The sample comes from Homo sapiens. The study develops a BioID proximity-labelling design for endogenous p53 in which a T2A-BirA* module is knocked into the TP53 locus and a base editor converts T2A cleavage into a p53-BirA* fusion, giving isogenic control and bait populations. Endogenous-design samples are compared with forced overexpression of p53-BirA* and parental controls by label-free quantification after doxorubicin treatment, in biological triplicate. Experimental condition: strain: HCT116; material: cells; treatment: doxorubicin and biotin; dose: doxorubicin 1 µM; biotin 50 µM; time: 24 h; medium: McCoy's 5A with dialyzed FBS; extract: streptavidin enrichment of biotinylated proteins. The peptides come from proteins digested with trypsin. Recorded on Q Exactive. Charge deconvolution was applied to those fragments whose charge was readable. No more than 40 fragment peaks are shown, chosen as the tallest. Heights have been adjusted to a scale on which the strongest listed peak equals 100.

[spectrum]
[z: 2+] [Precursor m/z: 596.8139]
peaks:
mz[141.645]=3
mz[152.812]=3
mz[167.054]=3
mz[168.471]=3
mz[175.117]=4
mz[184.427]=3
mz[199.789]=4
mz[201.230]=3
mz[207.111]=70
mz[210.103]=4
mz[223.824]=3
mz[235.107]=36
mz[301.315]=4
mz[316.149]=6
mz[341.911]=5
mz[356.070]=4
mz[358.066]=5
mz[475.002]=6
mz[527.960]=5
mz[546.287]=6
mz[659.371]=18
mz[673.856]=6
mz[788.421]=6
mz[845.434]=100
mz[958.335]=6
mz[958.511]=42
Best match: SFLGEIEELR
Reliability: 0.99
Also possible: n/a
PTMs: none | Error: -0.3 ppm | Intensity explained: 77% | Bonds covered: 5 of 9 | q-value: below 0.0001 | Measured neutral mass: 1191.613 Da | Peptide ends: one end was not made by the enzyme
Labelled peaks:
| m/z | ion |
|---|---|
| 175.12 | y1 |
| 207.11 | a2 |
| 235.11 | b2 |
| 546.29 | y4 |
| 659.37 | y5 |
| 845.43 | y7 |
| 958.51 | y8 |